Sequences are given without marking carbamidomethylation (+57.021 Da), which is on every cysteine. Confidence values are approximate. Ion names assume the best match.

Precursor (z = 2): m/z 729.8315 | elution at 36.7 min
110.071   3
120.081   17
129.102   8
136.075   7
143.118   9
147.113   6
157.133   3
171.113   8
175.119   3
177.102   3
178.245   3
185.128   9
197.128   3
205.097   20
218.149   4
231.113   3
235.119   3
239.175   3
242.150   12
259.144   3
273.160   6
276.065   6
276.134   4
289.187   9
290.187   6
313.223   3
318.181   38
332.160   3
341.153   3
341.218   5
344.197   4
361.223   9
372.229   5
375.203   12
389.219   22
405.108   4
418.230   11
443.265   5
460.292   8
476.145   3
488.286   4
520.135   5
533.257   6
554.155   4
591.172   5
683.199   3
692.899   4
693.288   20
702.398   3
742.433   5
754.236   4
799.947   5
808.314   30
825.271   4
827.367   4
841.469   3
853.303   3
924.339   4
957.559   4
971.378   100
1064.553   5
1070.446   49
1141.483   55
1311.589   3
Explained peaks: 120.081 immonium F, 129.102 y1-H2O, 136.075 immonium Y, 143.118 int. GI-CO, 147.113 y1, 157.133 int. IA-CO, 171.113 int. GI, 177.102 a2, 185.128 int. IA, 205.097 b2, 218.149 y2, 242.150 int. GIA, 276.065 int. DC, 289.187 y3, 290.187 a3, 318.181 b3, 341.218 int. GIAV, 361.223 a4, 389.219 b4, 405.108 int. CDE, 418.230 y4, 460.292 a5, 476.145 int. CDEA, 488.286 b5, 520.135 int. DCDE, 533.257 y5, 554.155 int. YDCD, 693.288 y6, 808.314 y7, 971.378 y8, 1070.446 y9, 1141.483 y10, 1311.589 y12
Ranked matches:
1) FGIAVYDCDEAAK [confident]
Formula: C64H95N15O22S | Calculated mass: 1457.6497 Da | Precursor mass error: -0.8 ppm | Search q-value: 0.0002 | Protein: Dephospho-CoA kinase (coaE, A0A2M8M7W3) | Protein's organism: Prevotella intermedia | Neutral mass: 1457.648 Da | Stretches of unproven order: none

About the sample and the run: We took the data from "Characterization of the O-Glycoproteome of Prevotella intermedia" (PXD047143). The origin of the sample is Prevotella intermedia ATCC 25611 = DSM 20706. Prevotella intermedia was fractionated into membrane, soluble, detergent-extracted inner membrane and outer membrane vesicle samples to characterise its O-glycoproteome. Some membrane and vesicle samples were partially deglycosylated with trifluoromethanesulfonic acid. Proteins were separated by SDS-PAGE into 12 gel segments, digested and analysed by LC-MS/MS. Experimental condition: strain: ATCC 25611. Cleavage enzyme: trypsin. MS/MS on Orbitrap Fusion Lumos, fragmentation by HCD.